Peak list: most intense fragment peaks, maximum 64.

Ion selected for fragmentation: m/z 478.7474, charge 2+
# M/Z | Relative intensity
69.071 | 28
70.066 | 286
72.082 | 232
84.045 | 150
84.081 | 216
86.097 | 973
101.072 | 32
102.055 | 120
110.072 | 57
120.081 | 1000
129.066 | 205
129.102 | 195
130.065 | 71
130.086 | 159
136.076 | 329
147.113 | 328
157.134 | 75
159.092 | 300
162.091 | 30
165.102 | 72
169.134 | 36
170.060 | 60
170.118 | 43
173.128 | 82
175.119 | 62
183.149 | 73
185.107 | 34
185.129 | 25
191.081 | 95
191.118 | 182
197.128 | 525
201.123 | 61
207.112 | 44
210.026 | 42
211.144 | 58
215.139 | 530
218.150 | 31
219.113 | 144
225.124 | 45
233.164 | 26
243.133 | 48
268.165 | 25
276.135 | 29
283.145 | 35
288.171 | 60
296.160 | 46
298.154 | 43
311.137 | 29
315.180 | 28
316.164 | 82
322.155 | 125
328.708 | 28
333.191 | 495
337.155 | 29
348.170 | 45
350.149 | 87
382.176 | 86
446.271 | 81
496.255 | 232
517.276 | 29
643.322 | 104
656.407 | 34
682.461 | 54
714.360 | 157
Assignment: EIAFYWK - near certain, 99%
PTMs: none | Precursor error: -0.1 ppm | Share of listed intensity explained: 70% | Cleavages seen: 5 of 6 | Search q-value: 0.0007 | Residues the ladder does not order: E1-I2
Fragment ions:
y(1)	147.11
y(2)	333.19
y(3)	496.26
y(4)	643.32
y(5)	714.36
b(2)	243.13
y(1)-H2O	129.10
y(1)-NH3	130.09
y(2)-H2O	315.18
y(2)-NH3	316.16
b(2)-H2O	225.12
b(3)-H2O	296.16
a(1)	102.06
a(2)	215.14
int(IA-CO)	157.13
int(IA)	185.13
int(AF-CO)	191.12
int(AF)	219.11
int(FY-CO)	283.15
int(FY)	311.14
int(YW-CO)	322.16
int(YW)	350.15
int(AFY)	382.18
imm. E-H2O	84.05
imm. K-NH3	84.08
imm. L/I	86.10
imm. F	120.08
imm. Y	136.08
imm. W	159.09

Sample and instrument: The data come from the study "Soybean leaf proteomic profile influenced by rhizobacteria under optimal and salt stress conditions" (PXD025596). The sample comes from Glycine max. Leaf protein extracted with a plant total protein kit after methanol/acetone washes, tryptic digestion, shotgun LC-MS/MS on Orbitrap, Mascot search against soybean RefSeq. Sample details: material: leaf; setting: growth chamber, vermiculite; time: 28 days after planting. Protein cleavage by trypsin. Analysis was carried out on Q Exactive HF.